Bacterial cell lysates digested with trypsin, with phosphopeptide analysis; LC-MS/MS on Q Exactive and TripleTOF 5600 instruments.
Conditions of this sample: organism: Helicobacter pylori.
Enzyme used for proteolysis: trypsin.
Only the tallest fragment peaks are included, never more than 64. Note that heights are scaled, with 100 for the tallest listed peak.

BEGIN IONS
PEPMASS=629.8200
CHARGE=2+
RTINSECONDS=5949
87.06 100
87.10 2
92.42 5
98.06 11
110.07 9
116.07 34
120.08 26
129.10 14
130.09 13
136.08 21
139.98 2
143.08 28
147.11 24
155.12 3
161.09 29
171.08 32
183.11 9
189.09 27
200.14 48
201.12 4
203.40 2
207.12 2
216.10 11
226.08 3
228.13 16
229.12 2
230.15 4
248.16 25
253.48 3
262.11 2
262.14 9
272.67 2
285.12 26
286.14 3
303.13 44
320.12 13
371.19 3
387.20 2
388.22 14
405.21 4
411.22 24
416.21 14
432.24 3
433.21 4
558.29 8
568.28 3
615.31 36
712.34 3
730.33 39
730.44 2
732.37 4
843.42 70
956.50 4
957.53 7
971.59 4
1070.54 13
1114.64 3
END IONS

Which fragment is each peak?
87.06 (imm. N); 120.08 (imm. F); 129.10 (y1-H2O); 130.09 (y1-NH3); 136.08 (imm. Y); 147.11 (y1); 161.09 (a2); 171.08 (b2-H2O); 189.09 (b2); 200.14 (int NI-CO); 201.12 (int LN[Deamidated]-CO); 216.10 (int TN); 228.13 (int NI); 229.12 (int LN[Deamidated]); 230.15 (y2-H2O); 248.16 (y2); 285.12 (b3-H2O); 286.14 (int LN[Deamidated]G); 303.13 (b3); 320.12 (int N[Deamidated]GF); 388.22 (a4); 411.22 (y3); 416.21 (b4); 433.21 (int LN[Deamidated]GF); 558.29 (y4); 615.31 (y5); 730.33 (y6); 843.42 (y7); 956.50 (y8); 1070.54 (y9)

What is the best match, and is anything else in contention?
STNILN[Deamidated]GFYTK [secure, 99%]

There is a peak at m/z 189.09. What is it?
What appears at m/z 189.09 is b2, namely the first 2 residues (ST), charge 1+.

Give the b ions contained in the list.
b2, b3 and b4.

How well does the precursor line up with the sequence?
Calc. m/z 629.8193, error +1.1 ppm.

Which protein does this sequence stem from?
Hop family adhesin AlpA (alpA, A0AAE7P4E0, Helicobacter pylori), residues 348 to 358; the same sequence is also encoded elsewhere (other genes: 14).